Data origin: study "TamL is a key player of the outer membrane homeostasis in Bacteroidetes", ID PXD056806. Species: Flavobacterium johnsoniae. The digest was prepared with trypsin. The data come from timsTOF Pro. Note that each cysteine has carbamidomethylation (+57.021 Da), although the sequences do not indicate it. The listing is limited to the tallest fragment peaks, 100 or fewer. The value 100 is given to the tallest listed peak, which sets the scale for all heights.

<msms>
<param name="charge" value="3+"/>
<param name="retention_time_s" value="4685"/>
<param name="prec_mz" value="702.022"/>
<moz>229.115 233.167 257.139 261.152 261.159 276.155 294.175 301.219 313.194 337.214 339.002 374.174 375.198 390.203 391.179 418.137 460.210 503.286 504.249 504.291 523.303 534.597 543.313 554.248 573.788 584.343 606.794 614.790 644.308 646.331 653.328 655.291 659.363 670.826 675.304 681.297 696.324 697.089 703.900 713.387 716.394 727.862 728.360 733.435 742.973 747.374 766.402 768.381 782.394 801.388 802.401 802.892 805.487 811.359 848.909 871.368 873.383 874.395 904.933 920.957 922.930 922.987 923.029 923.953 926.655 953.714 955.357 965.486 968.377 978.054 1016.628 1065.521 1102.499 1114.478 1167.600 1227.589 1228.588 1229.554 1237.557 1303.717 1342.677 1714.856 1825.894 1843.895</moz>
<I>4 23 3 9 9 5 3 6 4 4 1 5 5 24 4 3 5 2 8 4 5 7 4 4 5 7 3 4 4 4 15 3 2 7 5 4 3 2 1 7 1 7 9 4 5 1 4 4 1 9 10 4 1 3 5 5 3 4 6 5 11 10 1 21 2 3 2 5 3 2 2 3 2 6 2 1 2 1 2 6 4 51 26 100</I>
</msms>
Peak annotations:
ion	m/z
y2 +EK	276.16
y3 +D	391.18
y4 +Y	554.25
y5 +T	655.29
y7 +SE	871.37
y9 +DK	1114.48
y10 +L	1227.59
y11 2+ +I	670.83
y12 2+ +N	727.86
y13 2+ +F	801.39
y14 +L	1714.86
y15 +E	1843.90
b2 +FI	261.16
b3 +E	390.20
b4 +L	503.29
y15-H2O	1825.89
b6-NH3	747.37
a2	233.17
internal-ELFN	504.25
y12 2+ isotope	728.36
Sequences that fit:
* FIELFNILDKSETYDEK, 99%
Modifications: none
Calculated mass: 2103.0412 Da
Intensity explained: 52%
Backbone bonds with an ion: 12 of 16
Observed mass: 2103.044 Da
Stretches of unproven order: F1-I2, D9-K10, S11-E12, E16-K17